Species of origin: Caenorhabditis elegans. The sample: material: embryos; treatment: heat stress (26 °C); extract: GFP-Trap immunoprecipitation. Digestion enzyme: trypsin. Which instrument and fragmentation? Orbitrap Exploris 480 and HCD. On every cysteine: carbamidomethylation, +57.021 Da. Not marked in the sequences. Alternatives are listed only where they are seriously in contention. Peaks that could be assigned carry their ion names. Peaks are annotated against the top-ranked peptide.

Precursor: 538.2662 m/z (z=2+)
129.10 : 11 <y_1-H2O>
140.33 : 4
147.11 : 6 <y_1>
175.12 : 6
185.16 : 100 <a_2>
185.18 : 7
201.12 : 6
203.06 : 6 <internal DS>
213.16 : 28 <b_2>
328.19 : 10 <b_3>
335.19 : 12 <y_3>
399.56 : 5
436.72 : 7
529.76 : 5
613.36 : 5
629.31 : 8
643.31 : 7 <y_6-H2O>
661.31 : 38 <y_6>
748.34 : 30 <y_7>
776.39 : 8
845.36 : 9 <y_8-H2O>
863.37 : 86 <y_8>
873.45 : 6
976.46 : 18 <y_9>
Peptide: VLDSPNDTSK - confident, 99%
PTMs: none
Molecular formula: C44H74N12O19
Calculated mass: 1074.5193 Da
Explained intensity: 85%
Protein: Ras GTPase-activating protein-binding protein gtbp-1 (gtbp-1, Q21351)
Location: 368-377
Residues whose order the peaks leave open: P5-D7, T8-S9